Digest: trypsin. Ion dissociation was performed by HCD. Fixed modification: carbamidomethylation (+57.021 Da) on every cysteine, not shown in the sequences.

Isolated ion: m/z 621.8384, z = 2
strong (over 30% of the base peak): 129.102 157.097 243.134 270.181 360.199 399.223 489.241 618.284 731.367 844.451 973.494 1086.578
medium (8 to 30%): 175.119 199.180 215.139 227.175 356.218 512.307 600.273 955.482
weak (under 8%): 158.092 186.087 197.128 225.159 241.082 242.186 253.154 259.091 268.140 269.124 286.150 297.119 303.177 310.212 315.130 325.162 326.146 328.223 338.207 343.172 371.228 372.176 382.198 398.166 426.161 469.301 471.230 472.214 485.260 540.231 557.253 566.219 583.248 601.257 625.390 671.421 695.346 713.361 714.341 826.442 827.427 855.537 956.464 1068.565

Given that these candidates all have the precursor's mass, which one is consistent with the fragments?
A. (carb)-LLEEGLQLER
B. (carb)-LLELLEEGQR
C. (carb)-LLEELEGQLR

Final answer: B, (carb)-LLELLEEGQR.

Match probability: 99%
Explained peaks:
175.119	y1
303.177	y2
360.199	y3
489.241	y4
618.284	y5
731.367	y6
844.451	y7
973.494	y8
1086.578	y9
157.097	b1
270.181	b2
399.223	b3
512.307	b4
625.390	b5
1068.565	b9
158.092	y1-NH3
286.150	y2-NH3
343.172	y3-NH3
471.230	y4-H2O
472.214	y4-NH3
600.273	y5-H2O
601.257	y5-NH3
713.361	y6-H2O
714.341	y6-NH3
826.442	y7-H2O
827.427	y7-NH3
955.482	y8-H2O
956.464	y8-NH3
129.102	a1
242.186	a2
371.228	a3
186.087	int. GQ
199.180	int. LL-CO
215.139	int. LE-CO
227.175	int. LL
241.082	int. EE-H2O
243.134	int. LE
259.091	int. EE
297.119	int. EGQ-H2O
315.130	int. EGQ
338.207	int. LEL-H2O
356.218	int. LEL
372.176	int. LEE
469.301	int. LELL
485.260	int. ELLE